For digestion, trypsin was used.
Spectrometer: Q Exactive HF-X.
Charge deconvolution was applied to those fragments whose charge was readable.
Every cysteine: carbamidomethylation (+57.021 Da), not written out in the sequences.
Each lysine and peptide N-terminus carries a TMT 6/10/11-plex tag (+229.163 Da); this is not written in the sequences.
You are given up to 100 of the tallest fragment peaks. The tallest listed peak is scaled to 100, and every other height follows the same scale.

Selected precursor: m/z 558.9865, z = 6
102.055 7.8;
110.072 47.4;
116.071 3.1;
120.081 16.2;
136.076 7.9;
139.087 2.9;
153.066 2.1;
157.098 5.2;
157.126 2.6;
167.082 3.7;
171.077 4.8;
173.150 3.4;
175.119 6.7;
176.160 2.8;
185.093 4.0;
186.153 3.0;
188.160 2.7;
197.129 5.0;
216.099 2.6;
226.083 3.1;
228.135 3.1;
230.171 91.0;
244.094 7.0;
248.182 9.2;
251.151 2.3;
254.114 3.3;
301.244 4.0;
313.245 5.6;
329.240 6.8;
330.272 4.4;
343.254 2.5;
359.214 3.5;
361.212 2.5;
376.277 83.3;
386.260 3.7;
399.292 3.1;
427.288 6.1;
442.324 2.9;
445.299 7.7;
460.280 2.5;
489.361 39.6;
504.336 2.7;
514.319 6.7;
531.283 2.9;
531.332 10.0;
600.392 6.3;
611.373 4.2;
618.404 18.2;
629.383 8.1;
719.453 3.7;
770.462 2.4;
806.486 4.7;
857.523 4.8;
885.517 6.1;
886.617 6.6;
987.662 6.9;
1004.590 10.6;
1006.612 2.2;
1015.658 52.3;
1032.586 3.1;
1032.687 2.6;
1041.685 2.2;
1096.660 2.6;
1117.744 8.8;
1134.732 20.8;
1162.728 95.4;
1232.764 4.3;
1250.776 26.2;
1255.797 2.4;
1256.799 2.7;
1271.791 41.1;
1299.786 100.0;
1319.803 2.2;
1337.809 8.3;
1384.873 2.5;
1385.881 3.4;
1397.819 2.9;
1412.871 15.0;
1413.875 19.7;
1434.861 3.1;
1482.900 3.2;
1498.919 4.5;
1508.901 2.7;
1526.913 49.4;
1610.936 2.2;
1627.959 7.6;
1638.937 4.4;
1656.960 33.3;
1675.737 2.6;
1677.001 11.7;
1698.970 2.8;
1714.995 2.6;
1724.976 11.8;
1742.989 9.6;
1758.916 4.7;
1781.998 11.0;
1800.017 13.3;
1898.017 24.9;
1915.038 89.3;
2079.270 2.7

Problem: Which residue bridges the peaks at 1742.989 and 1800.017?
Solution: Measured gap 57.028 versus residue mass 57.021: a match to glycine (G).

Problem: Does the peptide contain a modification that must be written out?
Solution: None to report.

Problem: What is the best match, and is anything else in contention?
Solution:
1. VLSKEFHLNESGDPSSKSTEIK	firm

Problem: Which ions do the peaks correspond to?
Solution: 1299.786 (b7+), 1162.728 (b6+), 230.171 (intact tag), 1915.038 (b13+), 376.277 (y1+), 1015.658 (b5+), 1526.913 (b9+), 110.072 (immonium H), 1271.791 (a7+), 489.361 (y2+), 1250.776 (y7+), 1898.017 (b13-NH3+), 1134.732 (a6+), 1413.875 (b8+ isotope), 618.404 (y3+), 120.081 (immonium F), 1412.871 (b8+), 1800.017 (b12+), 1724.976 (b11-H2O+), 1781.998 (b12-H2O+), 1742.989 (b11+), 1337.809 (y8+), 629.383 (int(PSSK)), 102.055 (immonium E), 445.299 (int(SK)), 244.094 (int(NE)), 987.662 (a5+), 329.240 (b1+), 886.617 (b4+), 600.392 (y3-H2O+), 427.288 (int(SK-H2O)), 157.098 (int(PS-CO)), 806.486 (y5+), 1498.919 (a9+), 1638.937 (b10-NH3+), 1232.764 (y7-H2O+), 185.093 (int(PS)), 301.244 (a1+), 167.082 (int(PS-H2O)), 719.453 (y4+), 1385.881 (a8+ isotope), 228.135 (int(LN)), 226.083 (int(NE-H2O)), 1434.861 (y9+), 442.324 (b2+), 1508.901 (b9-H2O+), 1714.995 (a11+), 216.099 (int(NE-CO)), 1384.873 (a8+), 251.151 (int(HL)), 1319.803 (y8-H2O+)

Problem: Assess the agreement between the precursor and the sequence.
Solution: Against the calculated m/z of 558.9864, the error is +0.2 ppm.

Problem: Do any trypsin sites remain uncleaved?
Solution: Yes, 2; the enzyme did not cut after K4 and K17.